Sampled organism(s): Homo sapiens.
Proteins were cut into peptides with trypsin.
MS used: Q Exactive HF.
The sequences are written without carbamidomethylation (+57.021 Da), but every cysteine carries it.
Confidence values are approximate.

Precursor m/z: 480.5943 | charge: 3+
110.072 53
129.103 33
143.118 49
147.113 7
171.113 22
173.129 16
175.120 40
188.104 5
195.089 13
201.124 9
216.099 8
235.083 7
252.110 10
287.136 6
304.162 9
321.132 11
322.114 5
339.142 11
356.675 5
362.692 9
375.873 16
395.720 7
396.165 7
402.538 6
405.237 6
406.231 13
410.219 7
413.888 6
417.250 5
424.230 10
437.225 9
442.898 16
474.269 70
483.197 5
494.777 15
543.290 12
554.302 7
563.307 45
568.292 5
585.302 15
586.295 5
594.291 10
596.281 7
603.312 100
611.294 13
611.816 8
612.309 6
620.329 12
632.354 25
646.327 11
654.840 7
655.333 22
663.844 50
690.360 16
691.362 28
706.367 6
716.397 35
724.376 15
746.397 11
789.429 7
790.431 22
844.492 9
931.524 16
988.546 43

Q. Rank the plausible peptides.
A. ISNHGSKIEGLER
ID confidence: high, 99%

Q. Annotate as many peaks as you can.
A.
110.072 immonium H
143.118 internal GL-CO
171.113 internal GL
173.129 a2
175.120 y1
195.089 internal HG
201.124 b2
252.110 internal NH
287.136 y2-NH3
304.162 y2
321.132 internal SNH-H2O
339.142 internal SNH
362.692 b7++
375.873 y10+++
396.165 internal SNHG
410.219 internal HGSK
413.888 y11+++
417.250 y3
442.898 y12+++
474.269 y4
494.777 y9++
554.302 y10-H2O++
563.307 y10++
585.302 y5-H2O
596.281 b6
603.312 y5
611.816 y11-NH3++
620.329 y11++
654.840 y12-H2O++
655.333 y12-NH3++
663.844 y12++
706.367 b7-H2O
716.397 y6
724.376 b7
844.492 y7
931.524 y8
988.546 y9